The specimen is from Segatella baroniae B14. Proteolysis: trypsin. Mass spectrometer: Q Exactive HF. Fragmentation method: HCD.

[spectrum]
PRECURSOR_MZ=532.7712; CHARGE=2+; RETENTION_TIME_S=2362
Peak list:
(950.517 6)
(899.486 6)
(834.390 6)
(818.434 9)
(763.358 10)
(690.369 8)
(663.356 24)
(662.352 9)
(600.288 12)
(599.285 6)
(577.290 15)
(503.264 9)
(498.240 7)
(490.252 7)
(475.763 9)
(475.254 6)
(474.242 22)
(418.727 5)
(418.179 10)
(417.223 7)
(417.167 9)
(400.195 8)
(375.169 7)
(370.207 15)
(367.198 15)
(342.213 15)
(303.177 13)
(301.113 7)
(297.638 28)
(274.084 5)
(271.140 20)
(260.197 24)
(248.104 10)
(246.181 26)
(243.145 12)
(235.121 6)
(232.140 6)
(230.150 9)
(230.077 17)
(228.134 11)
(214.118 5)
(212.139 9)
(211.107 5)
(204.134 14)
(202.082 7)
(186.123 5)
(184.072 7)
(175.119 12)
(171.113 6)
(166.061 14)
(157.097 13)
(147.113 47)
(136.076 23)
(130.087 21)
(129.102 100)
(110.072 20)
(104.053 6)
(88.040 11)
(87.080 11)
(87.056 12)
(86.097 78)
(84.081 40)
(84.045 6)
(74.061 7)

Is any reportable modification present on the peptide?
Affirmative: oxidation on M3 and deamidation on N6.

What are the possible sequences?
INM[+15.9949]ISN[+0.9840]DLK, probable

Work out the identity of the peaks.
Imm-K-NH3 at 84.081; Imm-L/I at 86.097; Imm-N at 87.056; Imm-D at 88.040; Imm-M at 104.053; y1-H2O at 129.102; y1-NH3 at 130.087; y1 at 147.113; b2-NH3 at 211.107; b2 at 228.134; y2 at 260.197; b3 at 375.169; y4 at 490.252; y5 at 577.290; y6 at 690.369